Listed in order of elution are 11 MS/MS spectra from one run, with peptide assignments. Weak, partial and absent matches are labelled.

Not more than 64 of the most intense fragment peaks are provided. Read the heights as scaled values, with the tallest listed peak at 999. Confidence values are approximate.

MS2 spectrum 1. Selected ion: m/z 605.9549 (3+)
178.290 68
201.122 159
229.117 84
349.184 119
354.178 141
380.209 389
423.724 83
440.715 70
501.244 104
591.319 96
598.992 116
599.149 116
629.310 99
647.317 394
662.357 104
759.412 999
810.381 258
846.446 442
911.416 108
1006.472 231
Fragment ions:
- y3 +SSR, 349.18
- y4 +K[GG], 591.32
- y5 +A, 662.36
- y6 +P, 759.41
- y6(2+), 380.21
- y7 +S, 846.45
- y7(2+), 423.72
- y8 +C[Carbamidomethyl], 1006.47
- b5, 647.32
- b6 +Y, 810.38
- b5-H2O, 629.31
Best hit: K[GG]SMSVYC[Carbamidomethyl]SPAK[GG]SSR
Chance of being right: 70%
Other contenders: other (30%)

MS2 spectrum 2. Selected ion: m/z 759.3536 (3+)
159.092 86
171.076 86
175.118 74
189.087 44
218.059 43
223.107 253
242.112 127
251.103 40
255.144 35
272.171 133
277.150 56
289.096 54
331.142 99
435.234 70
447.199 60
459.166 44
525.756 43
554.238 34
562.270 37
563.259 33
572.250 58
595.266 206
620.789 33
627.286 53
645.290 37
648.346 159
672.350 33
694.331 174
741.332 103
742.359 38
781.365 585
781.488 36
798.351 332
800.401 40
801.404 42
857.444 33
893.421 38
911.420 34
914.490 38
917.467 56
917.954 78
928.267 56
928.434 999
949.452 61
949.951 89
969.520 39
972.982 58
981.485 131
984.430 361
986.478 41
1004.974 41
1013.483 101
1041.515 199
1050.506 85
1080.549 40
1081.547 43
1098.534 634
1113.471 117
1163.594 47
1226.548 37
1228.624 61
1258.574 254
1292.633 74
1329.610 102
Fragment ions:
- y1 +R, 175.12
- y4 +YW[Dioxidation]A, 627.29
- y5 +N, 741.33
- y6 +G, 798.35
- y7 +W, 984.43
- y8 +E, 1113.47
- y9 +I, 1226.55
- y15(2+), 949.45
- y16(2+) +Q, 1013.48
- b2 +SY, 251.10
- b5 +QLR, 648.35
- b9, 1050.51
- b9(2+), 525.76
- b10 +I, 1163.59
- b11 +E, 1292.63
- y3-NH3, 447.20
- y16-NH3(2+), 1004.97
- b7-H2O, 800.40
- a2, 223.11
- internal-P[Oxidation]GTMIE, 645.29
- Imm-W, 159.09
- b7-H2O+i, 801.40
- y15(2+)+i, 949.95
Best hit: SYQLRP[Oxidation]GTMIEWGNYW[Dioxidation]AR
Chance of being right: 55%
Other contenders: SYQLRPGTM[Oxidation]IEWGNYW[Dioxidation]AR (35%)
The site of the modification is ambiguous.
Organism: Mus musculus

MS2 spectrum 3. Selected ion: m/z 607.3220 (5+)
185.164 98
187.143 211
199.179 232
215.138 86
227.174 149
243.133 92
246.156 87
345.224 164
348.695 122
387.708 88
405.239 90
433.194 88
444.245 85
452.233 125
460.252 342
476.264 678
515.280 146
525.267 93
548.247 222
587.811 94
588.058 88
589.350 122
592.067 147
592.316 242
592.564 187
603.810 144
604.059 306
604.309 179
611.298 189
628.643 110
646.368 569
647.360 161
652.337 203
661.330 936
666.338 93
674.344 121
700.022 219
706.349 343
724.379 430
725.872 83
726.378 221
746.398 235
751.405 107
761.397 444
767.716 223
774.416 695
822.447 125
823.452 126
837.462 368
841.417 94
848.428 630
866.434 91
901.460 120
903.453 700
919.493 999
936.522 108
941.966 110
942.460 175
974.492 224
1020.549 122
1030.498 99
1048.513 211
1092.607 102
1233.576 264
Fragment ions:
- y4, 444.25
- y5 +A, 515.28
- y6 +H, 652.34
- y7 +V, 751.41
- y8 +A, 822.45
- y9 +P, 919.49
- y9(2+), 460.25
- y10 +T, 1020.55
- y14(2+), 725.87
- y18(2+), 941.97
- b2 +LL, 227.17
- b5 +SHC[Carbamidomethyl], 611.30
- b6 +L, 724.38
- b7 +L, 837.46
- b8 +V, 936.52
- b21(3+), 761.40
- a2, 199.18
- internal-ASHH, 433.19
- internal-PAVHA, 476.26
- y8+i, 823.45
- y18(2+)+i, 942.46
Best hit: LLSHC[Carbamidomethyl]LLVTLASHHPADFTPAVHASLD[Dehydrated]K
Chance of being right: 55%
Other contenders: LLSHC[Carbamidomethyl]LLVTLASHHPADFTPAVHAS[Dehydrated]LDK (30%)
The site of the modification is ambiguous.

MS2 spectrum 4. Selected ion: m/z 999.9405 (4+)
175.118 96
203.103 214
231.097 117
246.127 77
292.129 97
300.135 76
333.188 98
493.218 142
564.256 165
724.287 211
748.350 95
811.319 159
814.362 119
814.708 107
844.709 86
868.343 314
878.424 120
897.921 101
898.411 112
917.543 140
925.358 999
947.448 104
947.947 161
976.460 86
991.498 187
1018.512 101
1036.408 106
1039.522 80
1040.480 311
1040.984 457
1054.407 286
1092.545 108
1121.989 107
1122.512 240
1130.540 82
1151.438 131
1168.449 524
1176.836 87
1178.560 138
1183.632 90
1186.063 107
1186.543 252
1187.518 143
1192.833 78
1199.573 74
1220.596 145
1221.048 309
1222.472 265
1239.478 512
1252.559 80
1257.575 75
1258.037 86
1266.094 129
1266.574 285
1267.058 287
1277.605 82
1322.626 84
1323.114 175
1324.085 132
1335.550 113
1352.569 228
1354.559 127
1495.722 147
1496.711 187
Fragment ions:
- y1 +R, 175.12
- y3 +SA, 333.19
- y4 +C[Carbamidomethyl], 493.22
- y5 +A, 564.26
- y6 +C[Carbamidomethyl], 724.29
- y7 +S, 811.32
- y8 +G, 868.34
- y9 +G, 925.36
- y10 +E, 1054.41
- y11 +N, 1168.45
- y12 +A, 1239.48
- y13 +I, 1352.57
- b7, 878.42
- b8 +I, 991.50
- b9 +T, 1092.55
- b12 +KC[Carbamidomethyl]D, 1495.72
- b12(2+), 748.35
- b15(2+) +PSD, 897.92
- b16(2+) +V, 947.45
- b18(2+) +GE, 1040.48
- y10-H2O, 1036.41
- y11-NH3, 1151.44
- y12-NH3, 1222.47
- y13-NH3, 1335.55
- b3-H2O, 300.14
- internal-YQ, 292.13
- b16(2+)+i, 947.95
- b18(2+)+i, 1040.98
Best hit: MSVFYLHITKC[Carbamidomethyl]DPSDVGEYQC[Carbamidomethyl]IIANEGGSC[Carbamidomethyl]AC[Carbamidomethyl]SAR selected as M+1
Chance of being right: 50%
Other contenders: MSVFYLHITKC[Carbamidomethyl]DPSDVGEYQ[Deamidated]C[Carbamidomethyl]IIANEGGSC[Carbamidomethyl]AC[Carbamidomethyl]SAR (45%)
Deamidation and a 13C precursor both add about 1 Da.
Organism: Mus musculus

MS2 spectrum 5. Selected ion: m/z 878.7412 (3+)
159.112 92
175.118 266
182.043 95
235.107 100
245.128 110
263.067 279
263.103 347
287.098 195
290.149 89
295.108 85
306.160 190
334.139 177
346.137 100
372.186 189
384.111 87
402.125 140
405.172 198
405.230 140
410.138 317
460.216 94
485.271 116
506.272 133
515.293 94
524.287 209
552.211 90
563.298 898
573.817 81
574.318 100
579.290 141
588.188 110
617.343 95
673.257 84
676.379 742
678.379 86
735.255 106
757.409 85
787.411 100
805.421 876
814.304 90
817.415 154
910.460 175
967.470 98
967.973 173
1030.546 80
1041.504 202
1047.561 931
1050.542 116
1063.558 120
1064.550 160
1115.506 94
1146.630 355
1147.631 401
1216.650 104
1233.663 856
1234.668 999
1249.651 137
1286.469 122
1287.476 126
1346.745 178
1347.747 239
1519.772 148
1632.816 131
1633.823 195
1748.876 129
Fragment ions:
- y1 +R, 175.12
- y2 +M, 306.16
- y3 +V, 405.23
- y4 +T, 506.27
- y5 +G, 563.30
- y6 +L, 676.38
- y7 +E, 805.42
- y8 +K[GG], 1047.56
- y8(2+), 524.29
- y9 +V, 1146.63
- y9(2+), 573.82
- y10 +S, 1233.66
- y10(2+), 617.34
- y11 +I, 1346.75
- y15, 1632.82
- y18(2+) +DAD, 967.47
- b3 +AAF, 290.15
- b4 +D, 405.17
- b5 +M[Oxidation], 552.21
- b7 +FD, 814.30
- b13, 1286.47
- y4-NH3(2+), 245.13
- y7-H2O, 787.41
- y8-NH3, 1030.55
- y10-NH3, 1216.65
- internal-FD-CO, 235.11
- internal-DM[Oxidation], 263.07
- internal-FD, 263.10
- internal-DGGG, 287.10
- internal-AFD, 334.14
- internal-K[GG]E, 372.19
- internal-FDM[Oxidation], 410.14
- internal-K[GG]EL, 485.27
- y9(2+)+i, 574.32
- y18(2+)+i, 967.97
- y9+i, 1147.63
- y10+i, 1234.67
- b13+i, 1287.48
- y11+i, 1347.75
- y15+i, 1633.82
Best hit: AAFDM[Oxidation]FDADGGGDISVK[GG]ELGTVMR selected as M+2
Chance of being right: 99%
Other contenders: n/a
Chemical formula: C111H174N30O40S2
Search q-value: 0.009
Organism: Mus musculus

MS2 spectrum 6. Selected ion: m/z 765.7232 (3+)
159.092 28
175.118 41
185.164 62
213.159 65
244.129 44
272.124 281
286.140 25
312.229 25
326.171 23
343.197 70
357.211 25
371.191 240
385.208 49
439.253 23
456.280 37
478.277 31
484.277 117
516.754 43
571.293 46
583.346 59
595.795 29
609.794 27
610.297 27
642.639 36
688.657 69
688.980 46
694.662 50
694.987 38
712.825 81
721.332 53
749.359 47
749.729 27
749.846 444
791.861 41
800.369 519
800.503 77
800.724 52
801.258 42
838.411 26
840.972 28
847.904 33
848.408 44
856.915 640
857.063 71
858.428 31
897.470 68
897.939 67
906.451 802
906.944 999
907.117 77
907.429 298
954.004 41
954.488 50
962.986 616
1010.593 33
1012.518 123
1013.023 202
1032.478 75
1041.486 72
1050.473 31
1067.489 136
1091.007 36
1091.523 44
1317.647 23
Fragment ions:
- y1 +R, 175.12
- y10, 1067.49
- y12(2+) +W[Dioxidation]R, 721.33
- y13(2+) +G, 749.85
- y14(2+) +T, 800.37
- y15(2+) +L, 856.92
- y16(2+) +V, 906.45
- y17(2+) +I, 962.99
- y18(2+) +V, 1012.52
- b3 +GDV, 272.12
- b4 +V, 371.19
- b5 +I, 484.28
- b6 +V, 583.35
- y10-NH3, 1050.47
- y12-NH3(2+), 712.83
- y14-NH3(2+), 791.86
- y15-H2O(2+), 847.90
- y15-NH3(2+), 848.41
- y16-NH3(2+), 897.94
- y17-NH3(2+), 954.49
- a3, 244.13
- a4, 343.20
- a5, 456.28
- internal-VI-CO, 185.16
- internal-VI, 213.16
- internal-VVI, 312.23
- Imm-W, 159.09
- y18(2+)+i, 1013.02
Best hit: GDVVIVLTGW[Dioxidation]RPGSGFTNTMR
Chance of being right: 40%
Other contenders: other (60%)

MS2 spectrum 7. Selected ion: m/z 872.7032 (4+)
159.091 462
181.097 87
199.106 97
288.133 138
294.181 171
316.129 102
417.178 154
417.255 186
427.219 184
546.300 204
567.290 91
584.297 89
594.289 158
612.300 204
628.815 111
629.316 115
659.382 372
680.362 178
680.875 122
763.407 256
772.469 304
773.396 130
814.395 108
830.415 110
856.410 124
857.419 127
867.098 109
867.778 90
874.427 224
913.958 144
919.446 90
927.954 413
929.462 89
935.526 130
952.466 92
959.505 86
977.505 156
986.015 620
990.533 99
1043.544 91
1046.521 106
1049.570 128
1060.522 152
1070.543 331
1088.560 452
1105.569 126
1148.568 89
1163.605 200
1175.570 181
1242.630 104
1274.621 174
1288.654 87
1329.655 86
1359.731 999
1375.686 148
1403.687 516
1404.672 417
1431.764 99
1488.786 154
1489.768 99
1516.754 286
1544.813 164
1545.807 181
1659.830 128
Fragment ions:
- y2 +K[GG]R, 417.26
- y3 +E, 546.30
- y4 +I, 659.38
- y5 +I, 772.47
- y6 +Y, 935.53
- y7 +N, 1049.57
- y8 +N, 1163.61
- y10 +PV, 1359.73
- y10(2+), 680.36
- y13 +GGA, 1544.81
- y14 +D, 1659.83
- y14(2+), 830.42
- y17(2+) +PTI, 986.02
- b8, 874.43
- b10 +IT, 1088.56
- b11 +W, 1274.62
- b12 +E, 1403.69
- b13 +I, 1516.75
- y17-NH3(2+), 977.51
- b8-H2O, 856.41
- b10-H2O, 1070.54
- b11-H2O(2+), 628.82
- b11-NH3(2+), 629.32
- a12, 1375.69
- internal-PT-H2O, 181.10
- internal-PT, 199.11
- internal-TW, 288.13
- internal-WE, 316.13
- internal-TWE, 417.18
- internal-PTID, 427.22
- Imm-W, 159.09
- b8-H2O+i, 857.42
- y13+i, 1545.81
Best hit: EVSRDSVTITWEIPTIDGGAPVNNYIIEK[GG]R selected as M+1
Chance of being right: 99%
Other contenders: n/a
Chemical formula: C153H244N42O51
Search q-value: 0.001
Organism: Mus musculus

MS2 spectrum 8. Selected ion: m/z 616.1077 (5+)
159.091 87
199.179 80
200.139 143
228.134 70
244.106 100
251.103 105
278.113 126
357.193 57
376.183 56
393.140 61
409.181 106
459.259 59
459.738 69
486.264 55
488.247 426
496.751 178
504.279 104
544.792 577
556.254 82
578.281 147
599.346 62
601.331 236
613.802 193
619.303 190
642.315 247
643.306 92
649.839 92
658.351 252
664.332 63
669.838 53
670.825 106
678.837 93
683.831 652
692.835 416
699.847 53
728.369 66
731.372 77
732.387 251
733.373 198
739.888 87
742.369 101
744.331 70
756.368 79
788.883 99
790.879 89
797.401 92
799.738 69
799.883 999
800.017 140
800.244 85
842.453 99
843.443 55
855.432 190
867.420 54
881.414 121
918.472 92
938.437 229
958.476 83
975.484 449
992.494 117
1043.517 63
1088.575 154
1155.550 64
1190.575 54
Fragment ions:
- y3 +K[GG]N[Deamidated]K, 504.28
- y4 +D, 619.30
- y5 +L, 732.39
- y6 +W, 918.47
- y6(2+), 459.74
- y7 +G, 975.48
- y7(2+), 488.25
- y8 +I, 1088.58
- y8(2+), 544.79
- y9(2+) +I, 601.33
- y10(2+) +N, 658.35
- y11(2+) +Y, 739.89
- y12(2+) +D, 797.40
- b4, 409.18
- b5 +F, 556.25
- b7 +SL, 756.37
- b8 +V, 855.43
- b9 +H, 992.49
- b9(2+), 496.75
- b10 +Y, 1155.55
- b10(2+), 578.28
- b11(2+) +A, 613.80
- b12(2+) +G, 642.32
- b13(2+) +T, 692.84
- b14(2+) +V, 742.37
- b15(2+) +D, 799.88
- b16(2+) +Y, 881.41
- b17(2+) +N, 938.44
- y3-H2O, 486.26
- y7-NH3, 958.48
- y10-NH3(2+), 649.84
- y11-NH3(2+), 731.37
- y12-NH3(2+), 788.88
- b13-H2O(2+), 683.83
- b14-H2O(2+), 733.37
- b15-H2O(2+), 790.88
- a7, 728.37
- internal-NI-CO, 200.14
- internal-NI, 228.13
- internal-GW, 244.11
- internal-YN, 278.11
- internal-IGW, 357.19
- internal-DYN, 393.14
- Imm-W, 159.09
Best hit: AEAHFSLVHYAGTVDYNIIGWLDK[GG]N[Deamidated]K
Chance of being right: 90%
Other contenders: n/a
Chemical formula: C141H206N36O42
Organism: Mus musculus

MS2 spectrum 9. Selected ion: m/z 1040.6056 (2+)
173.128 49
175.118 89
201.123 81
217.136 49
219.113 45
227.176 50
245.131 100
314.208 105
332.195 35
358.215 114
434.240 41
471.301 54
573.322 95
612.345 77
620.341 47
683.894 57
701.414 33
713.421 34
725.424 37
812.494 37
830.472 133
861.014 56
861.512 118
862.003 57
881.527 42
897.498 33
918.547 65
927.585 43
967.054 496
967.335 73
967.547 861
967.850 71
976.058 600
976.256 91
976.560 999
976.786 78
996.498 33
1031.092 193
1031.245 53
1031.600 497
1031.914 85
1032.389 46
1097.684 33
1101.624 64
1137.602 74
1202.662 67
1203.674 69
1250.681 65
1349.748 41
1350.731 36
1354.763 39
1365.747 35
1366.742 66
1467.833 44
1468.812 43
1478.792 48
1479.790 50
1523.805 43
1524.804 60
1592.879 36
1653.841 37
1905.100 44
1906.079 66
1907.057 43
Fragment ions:
- y5, 612.35
- y6 +L, 725.42
- y7 +R, 881.53
- y12(2+), 683.89
- y15(2+) +LLE, 861.51
- b2 +LM, 245.13
- b3 +L, 358.22
- b4 +L, 471.30
- b6 +LE, 713.42
- b7 +V, 812.49
- b12, 1354.76
- b13 +L, 1467.83
- b15(2+) +PR, 861.01
- b17(2+) +PD, 967.05
- y10-NH3, 1137.60
- y11-NH3, 1250.68
- y12-NH3, 1349.75
- y13-NH3, 1478.79
- a2, 217.14
- precursor-H2O(2+), 1031.09
- precursor-NH3(2+), 1031.60
- b17(2+)+i, 967.55
- y13-NH3+i, 1479.79
Best hit: LMLLLEVISGERLPRPDK selected as M+1
Chance of being right: 70%
Other contenders: LMLLLEVISGERLPKPDR selected as M+1 (15%)
More than one peptide fits the precursor and some of the fragments.

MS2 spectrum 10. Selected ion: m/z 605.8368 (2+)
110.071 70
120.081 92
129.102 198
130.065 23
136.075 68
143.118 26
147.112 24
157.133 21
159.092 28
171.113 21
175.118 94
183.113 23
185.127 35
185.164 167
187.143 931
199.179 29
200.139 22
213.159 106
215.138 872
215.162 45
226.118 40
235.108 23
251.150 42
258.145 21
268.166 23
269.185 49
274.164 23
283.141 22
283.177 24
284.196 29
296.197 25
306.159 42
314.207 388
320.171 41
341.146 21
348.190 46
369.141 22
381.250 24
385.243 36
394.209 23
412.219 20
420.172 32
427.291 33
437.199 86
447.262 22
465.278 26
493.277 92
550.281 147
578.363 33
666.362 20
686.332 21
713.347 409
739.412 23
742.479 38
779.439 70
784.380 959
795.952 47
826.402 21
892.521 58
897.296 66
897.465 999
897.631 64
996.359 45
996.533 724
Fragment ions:
- y1 +R, 175.12
- y2 +M, 306.16
- y3 +M, 437.20
- y4 +L, 550.28
- y5 +Y, 713.35
- y6 +A, 784.38
- y7 +I, 897.47
- y8 +V, 996.53
- b2 +TL, 215.14
- b3 +V, 314.21
- b4 +I, 427.29
- y3-NH3, 420.17
- b3-H2O, 296.20
- a2, 187.14
- internal-IA-CO, 157.13
- internal-IA, 185.13
- internal-LV-CO, 185.16
- internal-LV, 213.16
- internal-AY, 235.11
- internal-VIA, 284.20
- internal-IAY, 348.19
- Imm-Y, 136.08
Best hit: TLVIAYLMMR
Chance of being right: 99%
Other contenders: n/a
Chemical formula: C55H95N13O13S2
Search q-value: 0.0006
Organism: Mus musculus

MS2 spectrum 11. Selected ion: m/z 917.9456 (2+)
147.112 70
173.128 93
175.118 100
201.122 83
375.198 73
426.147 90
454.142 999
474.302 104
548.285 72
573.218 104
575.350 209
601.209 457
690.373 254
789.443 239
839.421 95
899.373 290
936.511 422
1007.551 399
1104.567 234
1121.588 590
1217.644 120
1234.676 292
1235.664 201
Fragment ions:
- y1 +K, 147.11
- y4 +AQK, 474.30
- y5 +T, 575.35
- y6 +D, 690.37
- y7 +V, 789.44
- y8 +F, 936.51
- y9 +A, 1007.55
- y10 +N, 1121.59
- y11 +L, 1234.68
- b3 +C[Pyro-carbamidomethyl]YF, 454.14
- b4 +F, 601.21
- b7 +LNA, 899.37
- y10-NH3, 1104.57
- y11-NH3, 1217.64
- a3, 426.15
- a4, 573.22
Best hit: C[Pyro-carbamidomethyl]YFFLNAFVDTAQKK
Chance of being right: 70%
Other contenders: other (30%)

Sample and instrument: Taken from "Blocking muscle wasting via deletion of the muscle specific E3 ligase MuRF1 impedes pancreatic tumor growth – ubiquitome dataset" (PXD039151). Derived from Mus musculus. The study asks whether the muscle-specific E3 ubiquitin ligase MuRF1 is required for muscle wasting caused by pancreatic cancer. Wild-type and MuRF1 knockout mice received orthotopic KPC pancreatic tumor cells or saline (sham), and tibialis anterior muscles were collected over tumor progression. This dataset covers the ubiquitinome, measured on pooled muscle samples per group. Recorded for this sample: material: tibialis anterior muscle (pooled); extract: diGly (K-ε-GG) ubiquitin remnant peptide enrichment. Digested with trypsin. Acquired on Orbitrap Fusion Lumos with HCD.